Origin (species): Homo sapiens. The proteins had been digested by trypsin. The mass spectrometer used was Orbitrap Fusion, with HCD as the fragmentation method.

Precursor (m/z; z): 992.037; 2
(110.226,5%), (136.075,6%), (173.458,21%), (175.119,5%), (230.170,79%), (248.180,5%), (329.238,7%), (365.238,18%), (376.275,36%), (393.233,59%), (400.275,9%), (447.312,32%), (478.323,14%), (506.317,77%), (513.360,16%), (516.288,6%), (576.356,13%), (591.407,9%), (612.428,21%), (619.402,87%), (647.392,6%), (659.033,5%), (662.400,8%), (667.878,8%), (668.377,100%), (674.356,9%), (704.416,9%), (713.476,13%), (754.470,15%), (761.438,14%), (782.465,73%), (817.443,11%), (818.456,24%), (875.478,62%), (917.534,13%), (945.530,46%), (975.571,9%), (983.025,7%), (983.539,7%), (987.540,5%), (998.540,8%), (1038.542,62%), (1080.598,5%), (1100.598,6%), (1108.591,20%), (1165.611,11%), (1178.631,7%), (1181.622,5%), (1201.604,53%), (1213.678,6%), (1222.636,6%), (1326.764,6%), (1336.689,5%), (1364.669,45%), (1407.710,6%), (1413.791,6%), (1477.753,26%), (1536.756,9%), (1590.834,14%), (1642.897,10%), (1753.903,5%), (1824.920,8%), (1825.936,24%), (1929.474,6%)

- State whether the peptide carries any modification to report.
  Yep: a TMT 6/10/11-plex tag on the N-terminus and a TMT 6/10/11-plex tag on K14.

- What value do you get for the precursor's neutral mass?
  Subtract 1.00728 from the m/z and multiply the result by 2: 1982.059 Da.

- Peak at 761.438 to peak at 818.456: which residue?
  Here the gap is 57.018, a match for glycine (G) with its residue mass of 57.021.

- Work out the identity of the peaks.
  376.275 → y1 +K(+229.16)
447.312 → y2 +A
576.356 → y3 +E
647.392 → y4 +A
704.416 → y5 +G
761.438 → y6 +G
818.456 → y7 +G
875.478 → y8 +G
1038.542 → y9 +Y
1201.604 → y10 +Y
1364.669 → y11 +Y
1477.753 → y12 +L
1590.834 → y13 +L
393.233 → b1 +(+229.16)-Y
506.317 → b2 +L
619.402 → b3 +L
782.465 → b4 +Y
945.530 → b5 +Y
1108.591 → b6 +Y
1165.611 → b7 +G
1222.636 → b8 +G
1336.689 → b10 +GG
1407.710 → b11 +A
1536.756 → b12 +E
365.238 → a1
478.323 → a2
591.407 → a3
754.470 → a4
917.534 → a5
1080.598 → a6
983.025 → prec-H2O(2+)
136.075 → imm(Y)
230.170 → tag ion

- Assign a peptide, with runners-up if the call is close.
  1) (+229.16)-YLLYYYGGGGAEAK(+229.16) | 99%